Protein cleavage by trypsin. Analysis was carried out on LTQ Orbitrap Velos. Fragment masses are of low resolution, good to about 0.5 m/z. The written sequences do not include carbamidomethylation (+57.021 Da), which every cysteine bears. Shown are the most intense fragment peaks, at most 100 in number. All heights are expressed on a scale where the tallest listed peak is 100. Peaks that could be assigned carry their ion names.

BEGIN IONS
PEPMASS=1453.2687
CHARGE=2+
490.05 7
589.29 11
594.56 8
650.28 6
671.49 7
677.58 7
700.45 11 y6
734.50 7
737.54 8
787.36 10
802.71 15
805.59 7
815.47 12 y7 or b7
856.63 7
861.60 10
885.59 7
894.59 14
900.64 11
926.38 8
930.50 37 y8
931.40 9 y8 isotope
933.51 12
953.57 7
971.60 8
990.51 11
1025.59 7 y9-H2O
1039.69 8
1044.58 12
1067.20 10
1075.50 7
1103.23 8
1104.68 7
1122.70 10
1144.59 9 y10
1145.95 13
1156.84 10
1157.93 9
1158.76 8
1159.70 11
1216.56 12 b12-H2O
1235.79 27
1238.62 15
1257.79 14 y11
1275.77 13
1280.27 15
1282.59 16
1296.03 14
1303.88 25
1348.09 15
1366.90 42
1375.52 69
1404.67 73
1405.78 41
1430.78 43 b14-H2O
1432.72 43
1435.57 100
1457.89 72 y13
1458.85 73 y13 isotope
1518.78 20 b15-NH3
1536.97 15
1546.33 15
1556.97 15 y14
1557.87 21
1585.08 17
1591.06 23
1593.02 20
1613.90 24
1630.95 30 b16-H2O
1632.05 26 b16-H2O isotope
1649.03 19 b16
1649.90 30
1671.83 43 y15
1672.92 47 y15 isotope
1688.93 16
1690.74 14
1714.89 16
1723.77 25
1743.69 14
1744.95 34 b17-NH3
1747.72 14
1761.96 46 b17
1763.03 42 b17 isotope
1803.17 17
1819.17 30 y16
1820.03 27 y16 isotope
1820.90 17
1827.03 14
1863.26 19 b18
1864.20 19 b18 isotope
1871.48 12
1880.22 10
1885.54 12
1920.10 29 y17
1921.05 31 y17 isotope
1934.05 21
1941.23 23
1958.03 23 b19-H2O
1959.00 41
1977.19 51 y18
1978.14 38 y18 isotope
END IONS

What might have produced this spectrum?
{"NVLIFDLGGGTFDVSILTIDDGIFEVK(+8.01)": "99%"}